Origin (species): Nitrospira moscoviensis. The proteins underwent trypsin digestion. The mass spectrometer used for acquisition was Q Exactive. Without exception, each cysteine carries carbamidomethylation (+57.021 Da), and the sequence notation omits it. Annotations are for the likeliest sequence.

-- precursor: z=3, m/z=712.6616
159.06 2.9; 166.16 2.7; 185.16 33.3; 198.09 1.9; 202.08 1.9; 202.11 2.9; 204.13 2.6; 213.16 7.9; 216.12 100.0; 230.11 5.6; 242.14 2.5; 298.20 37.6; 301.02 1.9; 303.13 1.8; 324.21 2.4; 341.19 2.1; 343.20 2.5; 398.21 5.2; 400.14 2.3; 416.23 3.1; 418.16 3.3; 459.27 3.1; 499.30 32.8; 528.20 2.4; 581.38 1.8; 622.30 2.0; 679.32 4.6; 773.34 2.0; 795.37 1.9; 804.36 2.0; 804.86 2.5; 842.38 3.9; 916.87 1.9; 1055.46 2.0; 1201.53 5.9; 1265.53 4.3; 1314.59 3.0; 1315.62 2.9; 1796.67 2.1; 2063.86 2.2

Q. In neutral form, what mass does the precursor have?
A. 2134.963 Da. Working: subtract the proton mass 1.00728 from the m/z, then multiply by 3.

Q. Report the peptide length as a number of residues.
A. Peptide length = 19 residues.

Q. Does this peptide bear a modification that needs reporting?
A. Reportable modification: yes; oxidation on M11.

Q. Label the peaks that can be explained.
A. 204.13 y2+ +GK | 341.19 y3+ +H | 398.21 y4+ +G | 622.30 y6+ +SH | 679.32 y7+ +G | 842.38 y8+ +Y | 1265.53 y11+ +FEM[+15.9949] | 804.36 y14++ +TQI | 213.16 b2+ +LV | 1201.53 y11-CH4SO+ | 795.37 y14-H2O++ | 185.16 a2+ | 303.13 internal SNT | 343.20 internal TQI | 418.16 internal DSNT | 804.86 y14++ M+1

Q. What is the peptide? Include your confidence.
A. LVDSNTQIFEM[+15.9949]YGSHGHGK (confidence 99%)

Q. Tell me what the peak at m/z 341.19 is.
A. m/z 341.19 is y3+: the last 3 residues (HGK), charge 1+.

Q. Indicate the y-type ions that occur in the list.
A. y2, y3, y4, y6, y7, y8, y11 and y14.

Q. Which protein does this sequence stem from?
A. DUF1579 domain-containing protein (NITMOv2_0449, A0A0K2G7H0), residues 168 to 186.